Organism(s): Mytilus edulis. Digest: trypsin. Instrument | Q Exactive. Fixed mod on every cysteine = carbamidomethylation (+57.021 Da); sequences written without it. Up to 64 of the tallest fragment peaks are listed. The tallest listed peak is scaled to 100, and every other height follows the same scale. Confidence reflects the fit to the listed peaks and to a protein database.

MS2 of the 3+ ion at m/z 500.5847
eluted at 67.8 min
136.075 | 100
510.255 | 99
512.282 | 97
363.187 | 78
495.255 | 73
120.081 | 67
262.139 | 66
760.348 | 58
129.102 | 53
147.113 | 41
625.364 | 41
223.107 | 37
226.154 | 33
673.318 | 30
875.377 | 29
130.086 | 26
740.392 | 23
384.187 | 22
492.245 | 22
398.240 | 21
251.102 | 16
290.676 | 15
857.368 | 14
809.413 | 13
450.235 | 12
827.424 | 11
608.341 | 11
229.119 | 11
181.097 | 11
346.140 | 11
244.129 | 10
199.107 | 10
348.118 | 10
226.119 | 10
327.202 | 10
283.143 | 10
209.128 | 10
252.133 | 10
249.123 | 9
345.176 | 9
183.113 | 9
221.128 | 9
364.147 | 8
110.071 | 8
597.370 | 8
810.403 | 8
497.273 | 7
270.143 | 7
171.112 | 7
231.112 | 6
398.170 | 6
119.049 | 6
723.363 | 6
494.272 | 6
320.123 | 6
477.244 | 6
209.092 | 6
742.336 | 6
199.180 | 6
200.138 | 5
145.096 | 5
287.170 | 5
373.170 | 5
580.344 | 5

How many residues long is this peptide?
A total of 13 residues.

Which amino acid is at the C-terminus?
Residue: lysine (K).

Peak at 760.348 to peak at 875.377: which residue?
The gap amounts to 115.029; the matching residue is aspartate (D) at residue mass 115.027.

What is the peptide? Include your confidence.
KPTANLDSYFTDK (0.99)

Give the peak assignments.
| m/z | ion |
|---|---|
| 120.081 | imm(F) |
| 129.102 | y1-H2O |
| 130.086 | y1-NH3 |
| 136.075 | imm(Y) |
| 147.113 | y1 |
| 171.112 | int PT-CO |
| 181.097 | int PT-H2O |
| 199.107 | int PT |
| 209.128 | b2-NH3 |
| 221.128 | int FT-CO |
| 223.107 | int SY-CO |
| 226.154 | b2 |
| 229.119 | int LD |
| 231.112 | int FT-H2O |
| 244.129 | y2-H2O |
| 249.123 | int FT |
| 251.102 | int SY |
| 252.133 | int PTA-H2O |
| 262.139 | y2 |
| 270.143 | int PTA |
| 327.202 | b3 |
| 345.176 | y3-H2O |
| 346.140 | int FTD-H2O |
| 363.187 | y3 |
| 364.147 | int FTD |
| 384.187 | int PTAN |
| 398.170 | int SYF |
| 398.240 | b4 |
| 492.245 | y4-H2O |
| 494.272 | b5-H2O |
| 495.255 | b5-NH3 |
| 497.273 | int PTANL |
| 510.255 | y4 |
| 512.282 | b5 |
| 597.370 | a6 |
| 608.341 | b6-NH3 |
| 625.364 | b6 |
| 673.318 | y5 |
| 723.363 | b7-NH3 |
| 740.392 | b7 |
| 742.336 | y6-H2O |
| 760.348 | y6 |
| 809.413 | b8-H2O |
| 810.403 | b8-NH3 |
| 827.424 | b8 |
| 857.368 | y7-H2O |
| 875.377 | y7 |

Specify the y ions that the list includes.
y1, y2, y3, y4, y5, y6 and y7.

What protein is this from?
CANX (MEDL_52461, A0A8S3U3S3), residues 232 to 244; number of other genes with the same peptide: 1.